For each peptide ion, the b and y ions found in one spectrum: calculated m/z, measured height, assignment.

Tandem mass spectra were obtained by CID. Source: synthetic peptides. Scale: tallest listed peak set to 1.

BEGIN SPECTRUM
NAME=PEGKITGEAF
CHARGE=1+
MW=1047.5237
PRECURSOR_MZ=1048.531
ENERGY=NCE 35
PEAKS
412.219: 0.13 (b4)
524.235: 0.01 (y5)
525.303: 0.17 (b5)
626.351: 0.13 (b6)
637.319: 0.03 (y6)
683.372: 0.06 (b7)
765.414: 0.04 (y7)
812.415: 0.68 (b8)
822.436: 0.34 (y8)
883.452: 1.00 (b9)
951.478: 0.02 (y9)
END SPECTRUM

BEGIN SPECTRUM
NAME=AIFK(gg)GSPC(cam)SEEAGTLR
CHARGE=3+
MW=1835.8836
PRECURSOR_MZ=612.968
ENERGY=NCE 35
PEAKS
185.128: 0.04 (b2)
288.203: 0.02 (y2)
332.197: 0.03 (b3)
388.201: 0.01 (y7++)
389.251: 0.04 (y3)
431.717: 0.02 (y8++)
446.272: 0.29 (y4)
488.239: 0.03 (b8++)
511.732: 0.01 (y9++)
517.309: 0.20 (y5)
531.755: 0.02 (b9++)
560.259: 0.42 (y10++)
574.335: 0.21 (b4)
596.277: 0.07 (b10++)
603.775: 0.11 (y11++)
631.356: 0.05 (b5)
632.285: 0.27 (y12++)
646.352: 0.14 (y6)
660.798: 0.15 (b11++)
696.317: 0.18 (b12++)
718.388: 0.14 (b6)
724.827: 0.02 (b13++)
753.354: 0.23 (y13++)
775.394: 0.05 (y7)
826.888: 1.00 (y14++)
831.893: 0.01 (b15++)
862.427: 0.06 (y8)
975.472: 0.02 (b8)
END SPECTRUM

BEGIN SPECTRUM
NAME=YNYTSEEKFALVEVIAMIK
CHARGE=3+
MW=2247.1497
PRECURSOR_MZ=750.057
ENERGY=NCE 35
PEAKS
260.197: 0.04 (y2)
278.114: 0.12 (b2)
391.237: 0.21 (y3)
441.177: 0.06 (b3)
451.773: 0.13 (y8++)
462.274: 0.38 (y4)
508.315: 0.15 (y9++)
542.225: 0.07 (b4)
543.833: 0.04 (y10++)
575.359: 0.36 (y5)
581.756: 0.02 (b9++)
617.275: 0.14 (b10++)
629.257: 0.04 (b5)
673.817: 0.20 (b11++)
674.427: 1.00 (y6)
681.415: 0.04 (y12++)
723.351: 0.29 (b12++)
758.299: 0.03 (b6)
787.872: 0.43 (b13++)
803.470: 0.96 (y7)
810.457: 0.07 (y14++)
837.406: 0.44 (b14++)
853.974: 0.24 (y15++)
887.342: 0.10 (b7)
893.949: 0.40 (b15++)
902.538: 0.56 (y8)
904.497: 0.49 (y16++)
929.467: 0.40 (b16++)
986.029: 0.70 (y17++)
994.987: 0.09 (b17++)
1015.437: 0.30 (b8)
1043.050: 0.04 (y18++)
1051.529: 0.35 (b18++)
1086.659: 0.05 (y10)
1162.505: 0.02 (b9)
1233.542: 0.11 (b10)
1346.626: 0.11 (b11)
1445.695: 0.03 (b12)
END SPECTRUM

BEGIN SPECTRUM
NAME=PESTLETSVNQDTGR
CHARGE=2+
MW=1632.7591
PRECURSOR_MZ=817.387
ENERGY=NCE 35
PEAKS
232.140: 0.01 (y2)
314.135: 0.10 (b3)
333.188: 0.20 (y3)
395.196: 0.02 (y7++)
415.182: 0.05 (b4)
448.215: 0.12 (y4)
528.266: 0.12 (b5)
553.757: 0.02 (y10++)
576.274: 0.13 (y5)
610.299: 0.04 (y11++)
657.309: 0.26 (b6)
660.823: 0.01 (y12++)
690.317: 0.70 (y6)
704.339: 0.04 (y13++)
758.357: 0.16 (b7)
768.860: 0.04 (y14++)
789.385: 0.38 (y7)
845.389: 0.05 (b8)
876.417: 0.70 (y8)
944.457: 0.07 (b9)
977.465: 1.00 (y9)
1058.500: 0.05 (b10)
1106.507: 0.96 (y10)
1186.559: 0.06 (b11)
1219.591: 0.25 (y11)
1301.586: 0.16 (b12)
1320.639: 0.11 (y12)
1402.633: 0.02 (b13)
1407.671: 0.25 (y13)
1459.655: 0.01 (b14)
1536.714: 0.02 (y14)
END SPECTRUM

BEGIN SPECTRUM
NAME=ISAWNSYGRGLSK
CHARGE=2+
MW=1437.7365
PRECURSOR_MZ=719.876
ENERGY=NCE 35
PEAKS
234.145: 0.12 (y2)
272.160: 0.04 (b3)
347.229: 0.03 (y3)
404.250: 0.11 (y4)
434.238: 0.02 (y8++)
458.240: 0.08 (b4)
491.259: 0.09 (y9++)
518.254: 0.01 (b9++)
546.765: 0.06 (b10++)
560.352: 0.08 (y5)
572.283: 0.08 (b5)
584.299: 0.38 (y10++)
603.307: 0.03 (b11++)
617.373: 0.41 (y6)
619.817: 0.94 (y11++)
646.823: 0.09 (b12++)
659.315: 0.06 (b6)
663.333: 1.00 (y12++)
780.436: 0.33 (y7)
822.378: 0.02 (b7)
867.468: 0.58 (y8)
879.400: 0.02 (b8)
981.511: 0.81 (y9)
1035.501: 0.16 (b9)
1092.522: 0.13 (b10)
1167.591: 0.16 (y10)
1205.606: 0.47 (b11)
1238.628: 0.09 (y11)
1292.638: 0.21 (b12)
1325.660: 0.03 (y12)
END SPECTRUM

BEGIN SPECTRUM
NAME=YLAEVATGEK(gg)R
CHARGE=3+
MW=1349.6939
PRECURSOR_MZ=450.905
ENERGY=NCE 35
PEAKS
277.155: 0.26 (b2)
302.164: 0.03 (y4++)
348.192: 0.02 (b3)
352.688: 0.08 (y5++)
388.206: 0.03 (y6++)
417.257: 0.03 (y2)
437.741: 0.07 (y7++)
477.234: 0.01 (b4)
502.262: 0.06 (y8++)
537.781: 1.00 (y9++)
546.299: 0.03 (y3)
576.303: 0.02 (b5)
594.323: 0.12 (y10++)
603.321: 0.07 (y4)
647.340: 0.02 (b6)
704.369: 0.04 (y5)
775.406: 0.02 (y6)
END SPECTRUM

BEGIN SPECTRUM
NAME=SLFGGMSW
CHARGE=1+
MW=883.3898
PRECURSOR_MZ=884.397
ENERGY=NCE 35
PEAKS
292.129: 0.06 (y2)
348.192: 0.01 (b3)
405.213: 0.04 (b4)
423.170: 0.05 (y3)
462.235: 0.13 (b5)
480.191: 0.14 (y4)
537.213: 0.20 (y5)
593.275: 0.46 (b6)
680.307: 0.64 (b7)
684.281: 1.00 (y6)
END SPECTRUM

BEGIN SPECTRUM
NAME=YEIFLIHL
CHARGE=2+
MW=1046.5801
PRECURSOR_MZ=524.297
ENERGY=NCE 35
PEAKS
269.161: 0.08 (y2)
293.113: 0.59 (b2)
378.244: 0.03 (y6++)
382.245: 0.09 (y3)
406.197: 0.17 (b3)
458.750: 0.10 (b7++)
495.329: 0.15 (y4)
553.266: 0.04 (b4)
642.397: 0.46 (y5)
666.350: 0.05 (b5)
755.481: 1.00 (y6)
779.434: 0.06 (b6)
884.524: 0.03 (y7)
916.493: 0.02 (b7)
END SPECTRUM

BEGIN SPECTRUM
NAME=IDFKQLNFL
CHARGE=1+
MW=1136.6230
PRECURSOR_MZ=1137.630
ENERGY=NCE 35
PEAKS
376.187: 0.01 (b3)
393.213: 0.03 (y3)
632.340: 0.06 (b5)
634.356: 0.04 (y5)
745.424: 0.19 (b6)
762.451: 0.07 (y6)
859.467: 0.31 (b7)
909.519: 0.62 (y7)
1006.536: 1.00 (b8)
1024.546: 0.13 (y8)
END SPECTRUM